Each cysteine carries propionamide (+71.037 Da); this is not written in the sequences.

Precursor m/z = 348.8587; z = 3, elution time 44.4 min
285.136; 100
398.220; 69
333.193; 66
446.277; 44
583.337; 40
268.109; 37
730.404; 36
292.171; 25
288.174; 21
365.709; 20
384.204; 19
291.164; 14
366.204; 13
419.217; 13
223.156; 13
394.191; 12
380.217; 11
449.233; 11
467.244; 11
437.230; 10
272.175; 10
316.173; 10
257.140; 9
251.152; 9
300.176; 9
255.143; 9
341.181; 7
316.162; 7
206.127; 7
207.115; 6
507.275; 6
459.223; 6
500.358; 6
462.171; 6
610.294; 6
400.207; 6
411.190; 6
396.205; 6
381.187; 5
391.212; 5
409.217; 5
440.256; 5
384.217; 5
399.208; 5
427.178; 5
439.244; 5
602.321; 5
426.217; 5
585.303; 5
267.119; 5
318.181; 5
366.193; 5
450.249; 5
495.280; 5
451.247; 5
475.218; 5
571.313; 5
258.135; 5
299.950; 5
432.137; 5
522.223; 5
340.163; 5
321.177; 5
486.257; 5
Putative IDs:
1) NTVFHIWK, high, 95%
Modifications: none; Formula: C51H73N13O11; Theoretical neutral mass: 1043.5553 Da; Share of listed intensity explained: 40%; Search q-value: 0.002; Protein match: Protein NipSnap homolog 3A (NIPSNAP3A, Q9UFN0); Residues: 82-89; Measured neutral mass: 1043.554 Da; Cleavage: one end was not made by the enzyme
Fragment ions:
  333.193 y2
  446.277 y3
  583.337 y4
  292.171 y4++
  730.404 y5
  365.709 y5++
  316.162 y2-NH3
  384.204 int(VFH)
  398.220 int(FHI)
  437.230 int(HIW)

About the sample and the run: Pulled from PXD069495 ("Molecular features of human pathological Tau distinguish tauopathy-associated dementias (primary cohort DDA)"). Sample from Homo sapiens. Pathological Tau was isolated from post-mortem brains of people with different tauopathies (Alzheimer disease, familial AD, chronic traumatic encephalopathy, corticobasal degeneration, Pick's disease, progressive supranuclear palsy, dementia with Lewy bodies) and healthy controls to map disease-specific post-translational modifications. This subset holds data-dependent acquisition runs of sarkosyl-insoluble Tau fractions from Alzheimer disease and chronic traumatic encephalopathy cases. The sample: material: cerebral cortex; clinical group: chronic traumatic encephalopathy; extract: sarkosyl-insoluble fraction. Protease used: trypsin. Tandem mass spectra were obtained on timsTOF Pro.